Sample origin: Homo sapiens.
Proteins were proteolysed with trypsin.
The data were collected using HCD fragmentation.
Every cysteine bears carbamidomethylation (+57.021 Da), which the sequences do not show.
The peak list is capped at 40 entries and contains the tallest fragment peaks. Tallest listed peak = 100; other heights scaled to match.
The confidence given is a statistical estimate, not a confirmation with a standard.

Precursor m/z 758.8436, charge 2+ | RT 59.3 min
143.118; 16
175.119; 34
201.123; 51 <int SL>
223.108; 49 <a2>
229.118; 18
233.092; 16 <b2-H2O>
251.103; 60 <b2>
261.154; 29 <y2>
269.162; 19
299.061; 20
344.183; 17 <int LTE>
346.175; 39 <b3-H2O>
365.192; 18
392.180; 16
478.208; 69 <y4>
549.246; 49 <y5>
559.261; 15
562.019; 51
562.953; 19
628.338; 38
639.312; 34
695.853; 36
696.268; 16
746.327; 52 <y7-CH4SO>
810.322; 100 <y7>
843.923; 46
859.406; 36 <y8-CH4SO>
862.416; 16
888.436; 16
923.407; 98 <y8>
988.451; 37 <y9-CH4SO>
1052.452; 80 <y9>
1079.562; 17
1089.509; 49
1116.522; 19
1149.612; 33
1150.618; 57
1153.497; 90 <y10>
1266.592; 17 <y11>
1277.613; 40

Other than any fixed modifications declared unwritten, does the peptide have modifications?
Yes, the peptide is modified: oxidation on M8.

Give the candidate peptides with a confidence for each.
YSLTELNM(ox)AGCNK
Probability correct: 99%

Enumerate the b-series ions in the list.
b2.